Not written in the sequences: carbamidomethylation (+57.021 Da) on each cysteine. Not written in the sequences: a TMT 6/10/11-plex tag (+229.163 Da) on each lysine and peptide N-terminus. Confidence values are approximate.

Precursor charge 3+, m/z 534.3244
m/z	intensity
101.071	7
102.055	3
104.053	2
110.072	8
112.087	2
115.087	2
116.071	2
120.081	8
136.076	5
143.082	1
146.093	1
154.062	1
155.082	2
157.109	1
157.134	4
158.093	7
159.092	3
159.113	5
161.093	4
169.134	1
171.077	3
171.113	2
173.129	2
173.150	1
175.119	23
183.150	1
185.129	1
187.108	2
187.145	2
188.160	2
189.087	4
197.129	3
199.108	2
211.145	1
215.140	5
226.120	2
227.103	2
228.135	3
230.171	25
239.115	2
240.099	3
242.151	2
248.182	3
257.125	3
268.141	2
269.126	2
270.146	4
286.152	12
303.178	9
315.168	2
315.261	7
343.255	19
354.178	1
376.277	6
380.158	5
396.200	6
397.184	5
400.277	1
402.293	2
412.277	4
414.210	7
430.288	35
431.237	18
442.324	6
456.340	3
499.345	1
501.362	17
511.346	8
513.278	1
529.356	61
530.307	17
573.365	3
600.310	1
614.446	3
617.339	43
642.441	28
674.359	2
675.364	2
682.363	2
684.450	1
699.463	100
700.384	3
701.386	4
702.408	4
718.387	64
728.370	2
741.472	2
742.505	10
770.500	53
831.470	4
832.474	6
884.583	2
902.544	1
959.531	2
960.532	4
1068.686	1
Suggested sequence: LSVLGAITSVQQR
Confidence in the match: almost certain
From protein: Eukaryotic peptide chain release factor subunit 1 (ETF1, P62495); Protein positions: 69-81; Stretches of unproven order: none
Interpreted peaks:
imm Q	101.07
imm R-NH3	112.09
y1-H2O	157.11
int(AI-CO)	157.13
y1-NH3	158.09
int(SV-CO)	159.11
int(TS-CO)	161.09
int(TS-H2O)	171.08
int(LG)	171.11
y1	175.12
int(AI)	185.13
int(SV)	187.11
int(IT-CO)	187.15
int(TS)	189.09
int(IT-H2O)	197.13
int(IT)	215.14
int(VQ)	228.14
intact tag	230.17
int(LGA)	242.15
int(QQ)	257.13
y2-NH3	286.15
y2	303.18
int(SVQ)	315.17
a1	315.26
b1	343.26
a2	402.29
b2-H2O	412.28
y3-NH3	414.21
b2	430.29
y3	431.24
a3	501.36
b3-H2O	511.35
y4-NH3	513.28
b3	529.36
y4	530.31
y5-NH3	600.31
a4	614.45
y5	617.34
b4	642.44
b5	699.46
y6	718.39
a6	742.51
b6	770.50
y7	831.47
y9	959.53

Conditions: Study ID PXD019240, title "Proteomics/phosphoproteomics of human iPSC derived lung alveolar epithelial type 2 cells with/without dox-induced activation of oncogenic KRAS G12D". The sample is from Homo sapiens. The sample: strain: iPSC line with NKX2-1 GFP and SFTPC tdTomato reporters; material: iPSC-derived alveolar epithelial type 2 cells; genotype: doxycycline-inducible KRAS G12D in AAVS1; extract: whole proteome; tmt mix: doxycycline vs vehicle. Proteolysis was carried out with trypsin. The mass spectrometer used for acquisition was Q Exactive HF-X. Processing: isotope clusters collapsed and converted to charge 1; other peaks left as measured.